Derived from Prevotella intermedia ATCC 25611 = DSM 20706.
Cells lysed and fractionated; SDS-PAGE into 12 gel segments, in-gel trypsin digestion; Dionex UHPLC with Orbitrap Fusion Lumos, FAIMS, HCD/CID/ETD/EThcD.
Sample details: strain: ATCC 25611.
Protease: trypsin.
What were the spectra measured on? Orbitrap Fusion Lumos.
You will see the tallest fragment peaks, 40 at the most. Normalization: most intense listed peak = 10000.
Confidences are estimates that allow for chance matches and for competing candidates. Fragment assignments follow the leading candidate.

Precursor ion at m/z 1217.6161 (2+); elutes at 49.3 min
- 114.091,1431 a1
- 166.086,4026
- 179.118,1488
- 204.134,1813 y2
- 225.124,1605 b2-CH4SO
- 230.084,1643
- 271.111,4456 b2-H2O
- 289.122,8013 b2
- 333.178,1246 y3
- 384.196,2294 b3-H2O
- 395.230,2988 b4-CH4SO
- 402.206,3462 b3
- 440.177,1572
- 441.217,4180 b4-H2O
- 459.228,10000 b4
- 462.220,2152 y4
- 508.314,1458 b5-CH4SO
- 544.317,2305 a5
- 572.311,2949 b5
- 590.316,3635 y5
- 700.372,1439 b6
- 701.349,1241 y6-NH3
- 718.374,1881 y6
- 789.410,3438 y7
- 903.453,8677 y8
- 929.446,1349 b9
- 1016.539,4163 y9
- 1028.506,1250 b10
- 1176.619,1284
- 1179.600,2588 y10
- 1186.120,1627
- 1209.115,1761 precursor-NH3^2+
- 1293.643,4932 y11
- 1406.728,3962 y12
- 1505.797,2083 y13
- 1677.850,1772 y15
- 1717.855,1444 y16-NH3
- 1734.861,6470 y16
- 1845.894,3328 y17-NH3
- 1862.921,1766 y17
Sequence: (ac)-VM(ox)LGIQGGDVLNYINAQKEEGK (probable)
Modifications: acetylation on the N-terminus and oxidation on M2 | Elemental formula: C105H172N28O36S | Theoretical neutral mass: 2433.2210 Da | Cleavages seen: 18 of 21 | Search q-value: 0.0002